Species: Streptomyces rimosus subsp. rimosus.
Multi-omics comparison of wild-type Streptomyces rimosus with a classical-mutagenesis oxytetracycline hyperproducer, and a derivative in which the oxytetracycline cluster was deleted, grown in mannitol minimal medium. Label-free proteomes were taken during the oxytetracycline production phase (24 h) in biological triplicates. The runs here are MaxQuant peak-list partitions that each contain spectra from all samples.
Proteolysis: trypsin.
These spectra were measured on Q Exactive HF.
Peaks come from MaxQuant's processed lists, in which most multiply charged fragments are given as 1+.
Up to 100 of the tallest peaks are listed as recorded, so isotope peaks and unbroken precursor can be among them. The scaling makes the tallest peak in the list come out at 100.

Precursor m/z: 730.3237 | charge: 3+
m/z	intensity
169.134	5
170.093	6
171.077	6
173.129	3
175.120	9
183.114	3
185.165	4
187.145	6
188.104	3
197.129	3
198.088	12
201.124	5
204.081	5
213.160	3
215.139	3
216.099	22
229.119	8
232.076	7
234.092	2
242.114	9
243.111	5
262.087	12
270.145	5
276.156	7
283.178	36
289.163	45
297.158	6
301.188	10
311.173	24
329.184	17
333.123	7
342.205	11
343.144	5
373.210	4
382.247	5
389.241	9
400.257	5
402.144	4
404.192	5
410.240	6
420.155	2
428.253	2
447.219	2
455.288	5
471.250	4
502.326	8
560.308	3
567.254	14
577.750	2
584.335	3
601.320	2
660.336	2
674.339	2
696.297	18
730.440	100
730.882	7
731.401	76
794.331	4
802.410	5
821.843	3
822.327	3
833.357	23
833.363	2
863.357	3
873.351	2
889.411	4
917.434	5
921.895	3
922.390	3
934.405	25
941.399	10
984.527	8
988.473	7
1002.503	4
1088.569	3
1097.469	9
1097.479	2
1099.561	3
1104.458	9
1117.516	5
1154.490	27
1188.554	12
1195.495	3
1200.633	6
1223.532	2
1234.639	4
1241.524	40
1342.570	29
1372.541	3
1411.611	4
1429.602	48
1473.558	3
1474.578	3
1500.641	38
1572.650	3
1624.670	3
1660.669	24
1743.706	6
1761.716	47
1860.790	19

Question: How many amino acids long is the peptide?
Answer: Its length is 20 residues.

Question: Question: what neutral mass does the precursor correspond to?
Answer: Computed: 2187.949 Da. Method: (m/z − 1.00728) × 3.

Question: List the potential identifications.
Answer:
  GGTIVTC[Carbamidomethyl]ASTSGYTHEYDNR (prob. 0.99)

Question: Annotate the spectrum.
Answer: y1 +R at 175.12; y2 +N at 289.16; y3 +D at 404.19; y4 +Y at 567.25; y5 +E at 696.30; y6 +H at 833.36; y7 +T at 934.41; y8 +Y at 1097.47; y9 +G at 1154.49; y9^2 at 577.75; y10 +S at 1241.52; y11 +T at 1342.57; y12 +S at 1429.60; y13 +A at 1500.64; y14 +C[Carbamidomethyl] at 1660.67; y15 +T at 1761.72; y16 +V at 1860.79; b3 +GGT at 216.10; b4 +I at 329.18; b5 +V at 428.25; y14-NH3^2 at 822.33; y15-H2O at 1743.71; y16-H2O^2 at 921.90; b3-H2O at 198.09; b4-H2O at 311.17; b5-H2O at 410.24; a3 at 188.10; a4 at 301.19; a5 at 400.26; int VT-CO at 173.13; int VT-H2O at 183.11; int IV-CO at 185.17; int TI-CO at 187.15; int TI-H2O at 197.13; int VT at 201.12; int C[Carbamidomethyl]A-CO at 204.08; int IV at 213.16; int TI at 215.14; int C[Carbamidomethyl]A at 232.08; int TC[Carbamidomethyl]-CO at 234.09; int TC[Carbamidomethyl] at 262.09; int TC[Carbamidomethyl]A at 333.12; int TC[Carbamidomethyl]AS at 420.16; y16-H2O^2 M+1 at 922.39

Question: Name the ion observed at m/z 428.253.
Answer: The signal at m/z 428.253 is annotated b5: the first 5 residues (GGTIV), charge 1+.

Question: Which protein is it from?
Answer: Crotonyl-CoA reductase (ccr, A0ABY3YVC1), residues 333 to 352.